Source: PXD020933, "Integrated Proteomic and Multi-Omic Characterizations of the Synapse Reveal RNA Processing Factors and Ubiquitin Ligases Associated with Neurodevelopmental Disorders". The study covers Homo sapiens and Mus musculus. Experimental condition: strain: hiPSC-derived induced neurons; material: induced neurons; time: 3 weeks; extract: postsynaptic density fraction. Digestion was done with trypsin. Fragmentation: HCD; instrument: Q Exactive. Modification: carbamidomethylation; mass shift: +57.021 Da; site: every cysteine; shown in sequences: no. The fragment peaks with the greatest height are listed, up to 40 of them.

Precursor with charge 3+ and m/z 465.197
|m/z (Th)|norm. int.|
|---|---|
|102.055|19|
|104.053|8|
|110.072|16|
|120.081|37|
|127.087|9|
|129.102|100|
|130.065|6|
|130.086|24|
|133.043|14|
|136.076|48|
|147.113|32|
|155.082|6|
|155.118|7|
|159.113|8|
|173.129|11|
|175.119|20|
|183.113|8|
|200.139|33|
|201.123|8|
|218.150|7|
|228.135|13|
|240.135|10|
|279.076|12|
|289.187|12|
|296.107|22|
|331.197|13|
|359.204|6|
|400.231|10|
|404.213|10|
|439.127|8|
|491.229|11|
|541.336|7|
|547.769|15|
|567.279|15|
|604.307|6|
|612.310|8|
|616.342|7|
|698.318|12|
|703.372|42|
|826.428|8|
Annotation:
y1+ +K	147.113
y2+ +A	218.150
y3+ +A	289.187
y4+ +D	404.213
y5+ +Y	567.279
y6+ +M	698.318
b3+ +CYD	439.127
y1-H2O+	129.102
y1-NH3+	130.086
y2-H2O+	200.139
y2-NH3+	201.123
a1+	133.043
a2+	296.107
E immonium	102.055
M immonium	104.053
Y immonium	136.076
Leading candidate: CYDEKMYDAAK [confident, 99%]
Monoisotopic mass: 1392.5690 Da
Explained intensity: 56%
Bond coverage: 7 of 10
Measured neutral mass: 1392.569 Da